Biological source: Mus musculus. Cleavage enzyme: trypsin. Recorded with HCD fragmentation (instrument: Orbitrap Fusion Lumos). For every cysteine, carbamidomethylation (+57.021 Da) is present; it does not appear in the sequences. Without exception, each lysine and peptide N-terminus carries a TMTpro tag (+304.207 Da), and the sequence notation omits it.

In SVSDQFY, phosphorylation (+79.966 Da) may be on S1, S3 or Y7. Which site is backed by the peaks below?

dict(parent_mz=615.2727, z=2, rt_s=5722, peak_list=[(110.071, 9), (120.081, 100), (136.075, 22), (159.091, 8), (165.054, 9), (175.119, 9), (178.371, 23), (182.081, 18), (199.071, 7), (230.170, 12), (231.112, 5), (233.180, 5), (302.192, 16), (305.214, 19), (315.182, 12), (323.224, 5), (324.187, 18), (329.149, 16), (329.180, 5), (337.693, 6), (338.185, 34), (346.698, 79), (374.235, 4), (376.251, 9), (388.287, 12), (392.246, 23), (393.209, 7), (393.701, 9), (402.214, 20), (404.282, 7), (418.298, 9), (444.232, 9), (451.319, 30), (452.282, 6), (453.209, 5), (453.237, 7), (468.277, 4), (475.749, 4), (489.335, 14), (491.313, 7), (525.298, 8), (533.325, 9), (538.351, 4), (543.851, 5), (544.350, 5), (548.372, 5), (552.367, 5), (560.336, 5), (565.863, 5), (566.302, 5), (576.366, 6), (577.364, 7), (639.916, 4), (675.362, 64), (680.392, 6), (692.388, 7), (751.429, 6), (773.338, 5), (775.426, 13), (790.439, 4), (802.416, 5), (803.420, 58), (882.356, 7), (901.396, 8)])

Site assignment: S3 (SVS[+79.9663]DQFY). b1 at 392.246 and b2 at 491.313 will fit S3 but will not fit S1. The observation of y1 at 182.081, y2 at 329.149 and b5 at 901.396 is consistent with S3 and inconsistent with Y7.

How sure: very high
Peaks accounted for: F immonium at 120.081 | Y immonium at 136.075 | y1 at 182.081 | whole tag at 305.214 | y2 at 329.149 | b1 at 392.246 | b2 at 491.313 | b3-H3PO4 at 560.336 | b4-H3PO4 at 675.362 | b4 at 773.338 | b5-H3PO4 at 803.420 | b5 at 901.396